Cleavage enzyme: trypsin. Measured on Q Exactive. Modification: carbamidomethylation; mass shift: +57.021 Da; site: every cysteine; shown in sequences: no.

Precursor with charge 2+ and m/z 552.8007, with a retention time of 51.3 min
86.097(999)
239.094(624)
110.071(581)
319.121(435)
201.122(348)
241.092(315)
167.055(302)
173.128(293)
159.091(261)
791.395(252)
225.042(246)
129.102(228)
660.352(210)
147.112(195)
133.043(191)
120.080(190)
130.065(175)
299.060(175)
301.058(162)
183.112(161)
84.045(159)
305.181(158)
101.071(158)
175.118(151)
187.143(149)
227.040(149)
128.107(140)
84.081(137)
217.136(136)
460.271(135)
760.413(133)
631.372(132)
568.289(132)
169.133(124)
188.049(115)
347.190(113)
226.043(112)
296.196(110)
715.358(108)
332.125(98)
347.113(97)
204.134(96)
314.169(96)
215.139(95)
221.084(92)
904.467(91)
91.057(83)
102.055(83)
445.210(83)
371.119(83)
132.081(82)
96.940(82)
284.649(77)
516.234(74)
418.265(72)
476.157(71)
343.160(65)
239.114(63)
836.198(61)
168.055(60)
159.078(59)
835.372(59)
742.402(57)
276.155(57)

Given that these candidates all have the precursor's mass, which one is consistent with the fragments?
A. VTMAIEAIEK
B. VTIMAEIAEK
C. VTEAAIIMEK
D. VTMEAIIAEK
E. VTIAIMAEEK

Option B: VTIMAEIAEK.

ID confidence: 99%
What each peak is:
147.11 y1
276.16 y2
347.19 y3
460.27 y4
660.35 y6
791.40 y7
904.47 y8
201.12 b2
129.10 y1-H2O
183.11 b2-H2O
296.20 b3-H2O
173.13 a2
314.17 internal-AEI
332.13 internal-MAE
445.21 internal-IMAE
84.05 immonium E-H2O
84.08 immonium K-NH3
86.10 immonium L/I
102.06 immonium E
Probable co-eluting peptide: CWEVNLTGK, 2+, precursor 553.77. Ions: y2 204.13, y3 305.18, b2 347.11, y4 418.27, b3 476.16, y6 631.37, y7 760.41